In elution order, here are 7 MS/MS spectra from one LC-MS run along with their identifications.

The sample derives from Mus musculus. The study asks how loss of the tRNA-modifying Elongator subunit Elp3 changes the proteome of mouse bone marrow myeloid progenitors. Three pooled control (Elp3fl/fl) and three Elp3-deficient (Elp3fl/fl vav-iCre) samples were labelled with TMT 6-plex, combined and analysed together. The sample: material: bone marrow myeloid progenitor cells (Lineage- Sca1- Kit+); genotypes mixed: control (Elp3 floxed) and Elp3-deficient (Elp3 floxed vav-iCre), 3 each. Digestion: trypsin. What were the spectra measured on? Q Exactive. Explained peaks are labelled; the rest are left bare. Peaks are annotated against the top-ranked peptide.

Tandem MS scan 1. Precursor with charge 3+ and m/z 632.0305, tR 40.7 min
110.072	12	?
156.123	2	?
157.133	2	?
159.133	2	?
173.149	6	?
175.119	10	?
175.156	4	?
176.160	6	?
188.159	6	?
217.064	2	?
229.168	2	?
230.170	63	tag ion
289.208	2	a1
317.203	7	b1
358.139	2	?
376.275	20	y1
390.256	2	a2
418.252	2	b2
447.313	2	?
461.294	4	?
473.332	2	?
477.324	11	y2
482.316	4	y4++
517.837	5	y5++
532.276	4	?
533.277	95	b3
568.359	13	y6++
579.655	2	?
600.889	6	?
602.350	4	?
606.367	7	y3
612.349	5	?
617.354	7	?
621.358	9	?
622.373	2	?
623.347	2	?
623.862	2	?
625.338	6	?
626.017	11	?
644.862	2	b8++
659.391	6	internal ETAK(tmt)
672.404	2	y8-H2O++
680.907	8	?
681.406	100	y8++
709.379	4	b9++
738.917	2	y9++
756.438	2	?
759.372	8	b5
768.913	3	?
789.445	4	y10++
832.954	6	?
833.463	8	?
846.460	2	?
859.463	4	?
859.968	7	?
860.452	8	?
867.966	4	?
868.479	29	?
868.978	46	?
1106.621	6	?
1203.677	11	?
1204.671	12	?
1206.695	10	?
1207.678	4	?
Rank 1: (tmt)-STDPETAK(tmt)ETK(tmt) [99%]

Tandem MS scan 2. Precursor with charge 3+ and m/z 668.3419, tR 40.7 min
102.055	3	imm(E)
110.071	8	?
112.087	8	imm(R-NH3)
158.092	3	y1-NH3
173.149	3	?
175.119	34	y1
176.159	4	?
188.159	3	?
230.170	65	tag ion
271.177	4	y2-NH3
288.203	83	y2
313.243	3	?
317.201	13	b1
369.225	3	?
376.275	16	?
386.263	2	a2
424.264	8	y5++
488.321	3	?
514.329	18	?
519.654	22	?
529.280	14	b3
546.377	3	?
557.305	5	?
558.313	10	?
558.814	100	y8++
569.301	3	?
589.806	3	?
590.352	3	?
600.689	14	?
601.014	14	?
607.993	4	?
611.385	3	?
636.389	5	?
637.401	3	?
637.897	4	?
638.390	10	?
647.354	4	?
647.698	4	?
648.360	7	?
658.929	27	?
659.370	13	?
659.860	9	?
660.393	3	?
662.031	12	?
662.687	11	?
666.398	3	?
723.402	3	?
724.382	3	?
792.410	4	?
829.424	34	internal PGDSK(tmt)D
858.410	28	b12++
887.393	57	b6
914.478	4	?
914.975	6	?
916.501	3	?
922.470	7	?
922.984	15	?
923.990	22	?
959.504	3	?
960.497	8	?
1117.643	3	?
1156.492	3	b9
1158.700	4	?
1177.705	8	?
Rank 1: (tmt)-SPDNEDPGDSK(tmt)DIR [90%]

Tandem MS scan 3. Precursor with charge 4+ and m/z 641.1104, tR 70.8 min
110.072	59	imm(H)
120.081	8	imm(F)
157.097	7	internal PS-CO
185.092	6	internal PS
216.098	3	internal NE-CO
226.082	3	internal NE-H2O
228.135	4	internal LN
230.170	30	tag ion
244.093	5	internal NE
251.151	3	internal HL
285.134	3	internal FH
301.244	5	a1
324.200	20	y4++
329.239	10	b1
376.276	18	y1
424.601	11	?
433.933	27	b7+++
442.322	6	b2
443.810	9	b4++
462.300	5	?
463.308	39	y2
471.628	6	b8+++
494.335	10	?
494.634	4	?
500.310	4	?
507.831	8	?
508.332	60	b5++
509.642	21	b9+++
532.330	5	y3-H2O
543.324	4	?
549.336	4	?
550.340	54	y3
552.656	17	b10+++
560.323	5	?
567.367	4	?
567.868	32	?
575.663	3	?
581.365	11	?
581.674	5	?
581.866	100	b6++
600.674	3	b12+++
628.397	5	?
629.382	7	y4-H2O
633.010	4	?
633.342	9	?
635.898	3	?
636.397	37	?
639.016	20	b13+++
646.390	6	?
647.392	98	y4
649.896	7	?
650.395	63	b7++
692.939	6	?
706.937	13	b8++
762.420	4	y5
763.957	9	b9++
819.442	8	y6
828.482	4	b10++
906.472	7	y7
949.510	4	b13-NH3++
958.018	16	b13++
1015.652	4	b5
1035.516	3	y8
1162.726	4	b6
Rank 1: (tmt)-VLSK(tmt)EFHLNESGDPSSK(tmt) [99%]

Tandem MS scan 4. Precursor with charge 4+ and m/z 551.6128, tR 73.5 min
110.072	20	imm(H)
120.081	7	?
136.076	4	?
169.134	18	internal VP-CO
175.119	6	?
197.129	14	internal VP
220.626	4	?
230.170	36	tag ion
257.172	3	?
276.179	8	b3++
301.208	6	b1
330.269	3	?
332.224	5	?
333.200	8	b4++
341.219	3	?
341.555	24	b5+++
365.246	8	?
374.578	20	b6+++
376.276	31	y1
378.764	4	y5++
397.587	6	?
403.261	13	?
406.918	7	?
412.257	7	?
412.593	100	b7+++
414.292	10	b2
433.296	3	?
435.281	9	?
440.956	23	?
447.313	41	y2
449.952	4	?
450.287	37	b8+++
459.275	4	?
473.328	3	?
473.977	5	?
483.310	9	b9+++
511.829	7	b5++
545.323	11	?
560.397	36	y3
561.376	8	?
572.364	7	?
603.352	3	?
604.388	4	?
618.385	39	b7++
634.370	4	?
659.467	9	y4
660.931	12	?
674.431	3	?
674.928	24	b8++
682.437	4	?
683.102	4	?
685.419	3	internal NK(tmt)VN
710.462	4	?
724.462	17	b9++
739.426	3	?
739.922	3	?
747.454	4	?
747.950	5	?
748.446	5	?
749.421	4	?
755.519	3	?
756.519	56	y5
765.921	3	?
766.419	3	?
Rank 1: (tmt)-AIHNK(tmt)VNIVPVIAK(tmt) [99%]

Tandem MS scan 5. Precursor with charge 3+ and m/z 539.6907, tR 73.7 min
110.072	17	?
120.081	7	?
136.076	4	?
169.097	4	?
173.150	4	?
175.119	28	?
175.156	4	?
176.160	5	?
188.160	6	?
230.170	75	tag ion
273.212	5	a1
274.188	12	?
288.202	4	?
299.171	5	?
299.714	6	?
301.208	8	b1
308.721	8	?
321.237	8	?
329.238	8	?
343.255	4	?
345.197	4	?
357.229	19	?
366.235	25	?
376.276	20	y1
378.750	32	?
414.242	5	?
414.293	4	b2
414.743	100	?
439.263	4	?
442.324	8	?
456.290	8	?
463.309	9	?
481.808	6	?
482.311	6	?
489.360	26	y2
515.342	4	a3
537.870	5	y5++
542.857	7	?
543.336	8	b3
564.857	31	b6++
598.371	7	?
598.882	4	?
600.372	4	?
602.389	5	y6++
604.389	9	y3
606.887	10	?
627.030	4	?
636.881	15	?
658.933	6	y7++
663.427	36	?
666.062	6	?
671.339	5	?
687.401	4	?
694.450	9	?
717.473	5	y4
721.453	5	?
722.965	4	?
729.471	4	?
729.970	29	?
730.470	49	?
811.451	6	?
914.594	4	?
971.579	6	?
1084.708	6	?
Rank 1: (tmt)-ALEK(tmt)IDLK(tmt) [99%]

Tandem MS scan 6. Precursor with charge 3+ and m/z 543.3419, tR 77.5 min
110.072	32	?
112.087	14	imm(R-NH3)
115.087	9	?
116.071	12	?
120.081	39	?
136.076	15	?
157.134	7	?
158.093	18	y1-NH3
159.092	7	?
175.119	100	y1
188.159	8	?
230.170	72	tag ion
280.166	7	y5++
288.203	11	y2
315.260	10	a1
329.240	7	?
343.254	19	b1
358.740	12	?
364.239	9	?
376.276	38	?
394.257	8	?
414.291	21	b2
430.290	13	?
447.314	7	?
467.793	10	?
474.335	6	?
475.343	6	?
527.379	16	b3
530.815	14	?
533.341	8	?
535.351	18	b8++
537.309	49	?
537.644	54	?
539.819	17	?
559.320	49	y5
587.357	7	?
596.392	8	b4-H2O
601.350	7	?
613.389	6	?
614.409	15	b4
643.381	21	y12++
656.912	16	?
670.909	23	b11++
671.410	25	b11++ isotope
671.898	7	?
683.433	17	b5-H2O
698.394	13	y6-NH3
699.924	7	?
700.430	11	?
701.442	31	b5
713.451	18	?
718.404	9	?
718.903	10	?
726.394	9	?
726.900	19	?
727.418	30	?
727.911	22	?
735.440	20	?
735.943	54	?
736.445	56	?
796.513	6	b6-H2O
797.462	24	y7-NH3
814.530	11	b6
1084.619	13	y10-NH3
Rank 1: (tmt)-LAISSIVRPSSIR [99%]

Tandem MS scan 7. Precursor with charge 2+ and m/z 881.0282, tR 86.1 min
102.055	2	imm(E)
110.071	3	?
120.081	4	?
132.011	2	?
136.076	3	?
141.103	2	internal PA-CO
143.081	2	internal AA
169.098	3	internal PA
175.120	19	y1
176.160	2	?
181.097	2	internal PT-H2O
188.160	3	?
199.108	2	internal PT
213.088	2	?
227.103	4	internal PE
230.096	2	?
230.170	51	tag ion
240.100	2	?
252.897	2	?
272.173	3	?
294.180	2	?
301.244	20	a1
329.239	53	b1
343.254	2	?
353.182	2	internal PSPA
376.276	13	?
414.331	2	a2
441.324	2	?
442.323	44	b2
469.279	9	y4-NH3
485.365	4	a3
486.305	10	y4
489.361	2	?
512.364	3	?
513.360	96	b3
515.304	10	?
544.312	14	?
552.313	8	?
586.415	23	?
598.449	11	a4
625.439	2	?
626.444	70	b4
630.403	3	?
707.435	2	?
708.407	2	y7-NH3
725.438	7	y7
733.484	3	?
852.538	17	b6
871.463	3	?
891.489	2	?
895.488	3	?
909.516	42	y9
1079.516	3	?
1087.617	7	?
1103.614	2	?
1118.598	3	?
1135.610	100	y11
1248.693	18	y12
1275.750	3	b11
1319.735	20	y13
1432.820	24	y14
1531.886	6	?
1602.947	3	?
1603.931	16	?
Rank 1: (tmt)-VLALPEPSPAAPTLR [99%]